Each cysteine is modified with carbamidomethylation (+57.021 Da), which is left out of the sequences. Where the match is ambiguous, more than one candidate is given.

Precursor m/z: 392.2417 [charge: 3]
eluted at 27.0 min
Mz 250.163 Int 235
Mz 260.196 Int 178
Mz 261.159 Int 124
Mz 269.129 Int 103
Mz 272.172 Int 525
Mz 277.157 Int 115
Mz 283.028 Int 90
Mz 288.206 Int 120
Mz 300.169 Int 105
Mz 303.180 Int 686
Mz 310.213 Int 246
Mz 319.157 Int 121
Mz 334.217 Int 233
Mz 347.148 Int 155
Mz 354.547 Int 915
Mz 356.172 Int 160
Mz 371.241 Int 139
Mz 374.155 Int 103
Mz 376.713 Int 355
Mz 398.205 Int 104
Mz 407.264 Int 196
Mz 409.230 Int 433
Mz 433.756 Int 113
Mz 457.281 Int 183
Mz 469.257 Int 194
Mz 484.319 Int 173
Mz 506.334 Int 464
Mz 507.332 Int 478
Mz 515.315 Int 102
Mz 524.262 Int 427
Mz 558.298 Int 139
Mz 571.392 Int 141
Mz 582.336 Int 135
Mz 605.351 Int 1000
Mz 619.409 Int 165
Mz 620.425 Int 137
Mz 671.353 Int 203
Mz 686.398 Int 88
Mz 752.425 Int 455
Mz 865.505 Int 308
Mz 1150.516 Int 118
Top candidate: LPVIFPVHPR (99%)
Molecular formula: C58H91N15O11
Monoisotopic mass: 1173.7022 Da
Precursor mass error: +0.9 ppm
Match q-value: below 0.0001
Fragment matches: 272.172: y2 +PR, 409.230: y3 +H, 605.351: y5 +PV, 303.180: y5++, 752.425: y6 +F, 376.713: y6++, 865.505: y7 +I, 354.547: y9+++ +PV, 310.213: b3 +LPV, 457.281: int. PVIF

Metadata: Sample from Myxococcus xanthus DK 1622. The peptides come from proteins digested with trypsin. Data were collected with HCD fragmentation on Orbitrap Exploris 480.